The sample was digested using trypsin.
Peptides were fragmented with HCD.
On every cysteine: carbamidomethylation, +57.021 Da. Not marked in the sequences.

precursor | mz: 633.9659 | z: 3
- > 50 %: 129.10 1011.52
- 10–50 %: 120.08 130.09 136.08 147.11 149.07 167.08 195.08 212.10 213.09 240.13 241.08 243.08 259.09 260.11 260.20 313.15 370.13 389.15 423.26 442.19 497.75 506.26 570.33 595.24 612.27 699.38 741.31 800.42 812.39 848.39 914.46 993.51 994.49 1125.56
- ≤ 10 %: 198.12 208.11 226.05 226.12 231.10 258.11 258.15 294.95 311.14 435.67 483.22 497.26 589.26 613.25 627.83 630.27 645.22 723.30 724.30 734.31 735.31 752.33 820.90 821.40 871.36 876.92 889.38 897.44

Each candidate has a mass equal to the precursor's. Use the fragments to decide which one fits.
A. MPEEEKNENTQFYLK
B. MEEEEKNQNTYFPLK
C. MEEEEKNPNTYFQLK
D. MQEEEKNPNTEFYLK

D = MQEEEKNPNTEFYLK. Matches among the b and y ions: 4 for A, 2 for B, 2 for C and 14 for D.

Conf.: 99%
Peak labels: y_8 (1011.52), y_1-18 (129.10), b_2 (260.11), b_2-17 (243.08), int(EK-18) (240.13), int(EE-18) (241.08), y_4 (570.33), y_1 (147.11), y_9 (1125.56), y_6 (800.42), y_2 (260.20), y_1-17 (130.09), immonium Y (136.08), y_3 (423.26), int(NP) (212.10), y_5 (699.38), y_7 (914.46), y_8-17(2+) (497.75), y_8(2+) (506.26), int(EE) (259.09), y_8-17 (994.49), int(TE-18) (213.09), int(PNT) (313.15), b_3 (389.15), y_8-18 (993.51), immonium F (120.08), int(PNTE) (442.19), int(PNTEFY) (752.33), int(TE) (231.10), y_7-17 (897.44), y_13(2+) iso1 (821.40), int(PNTEF) (589.26), b_7-18 (871.36), b_7 (889.38), int(QE) (258.11), int(FY) (311.14), int(EK) (258.15), y_13(2+) (820.90), y_8-18(2+) (497.26)